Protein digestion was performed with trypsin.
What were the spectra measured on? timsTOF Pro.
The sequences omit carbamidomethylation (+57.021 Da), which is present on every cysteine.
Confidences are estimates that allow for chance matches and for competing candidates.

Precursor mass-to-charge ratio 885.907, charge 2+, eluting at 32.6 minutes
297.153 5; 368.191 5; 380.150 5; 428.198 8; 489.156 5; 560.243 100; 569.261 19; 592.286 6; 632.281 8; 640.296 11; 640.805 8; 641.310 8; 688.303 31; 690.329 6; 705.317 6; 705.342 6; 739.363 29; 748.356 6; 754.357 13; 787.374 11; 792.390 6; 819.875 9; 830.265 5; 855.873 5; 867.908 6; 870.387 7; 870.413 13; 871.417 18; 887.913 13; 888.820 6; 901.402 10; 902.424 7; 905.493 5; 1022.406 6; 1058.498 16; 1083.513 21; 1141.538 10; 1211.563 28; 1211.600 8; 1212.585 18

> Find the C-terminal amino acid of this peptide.
That is asparagine (N).

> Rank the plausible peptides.
- SGSHTVAVMNVGAPAAGMN (prob. 99%)

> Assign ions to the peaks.
297.15 internal GAPA, 560.24 y6, 569.26 b6, 640.30 b7, 688.30 y8, 690.33 b15^2+, 739.36 b8, 754.36 b17^2+, 787.37 y9, 819.88 b18^2+, 870.41 b9, 901.40 y10, 1083.51 b11, 1211.60 b13